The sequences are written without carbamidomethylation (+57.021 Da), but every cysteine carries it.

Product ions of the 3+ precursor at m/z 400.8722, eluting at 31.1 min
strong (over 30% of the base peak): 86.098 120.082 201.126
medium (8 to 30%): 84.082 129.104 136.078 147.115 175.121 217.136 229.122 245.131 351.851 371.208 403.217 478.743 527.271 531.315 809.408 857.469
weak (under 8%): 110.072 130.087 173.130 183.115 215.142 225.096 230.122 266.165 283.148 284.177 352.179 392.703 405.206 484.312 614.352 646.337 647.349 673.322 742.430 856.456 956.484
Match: FPFYDKPMR
Chance of being right: 99%
Formula: C58H81N13O13S | Matched intensity: 44% | Source protein: U1 small nuclear ribonucleoprotein A (SNRPA, P09012) | Position in protein: 75-83 | Organism: Homo sapiens
Assignments:
mz,ion
84.08,K-NH3 immonium
120.08,F immonium
136.08,Y immonium
175.12,y1+
217.14,a2+
245.13,b2+
351.85,y8+++
403.22,y3+
405.21,y6++
478.74,y7++
527.27,y8++
531.32,y4+
646.34,y5+
809.41,y6+
956.48,y7+

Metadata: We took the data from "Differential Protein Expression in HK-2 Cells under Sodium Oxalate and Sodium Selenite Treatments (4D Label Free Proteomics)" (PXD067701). The sample is from Homo sapiens. The sample: strain: HK-2; material: cells; treatment: sodium oxalate. enzyme=trypsin. Data were collected with HCD fragmentation on Q Exactive.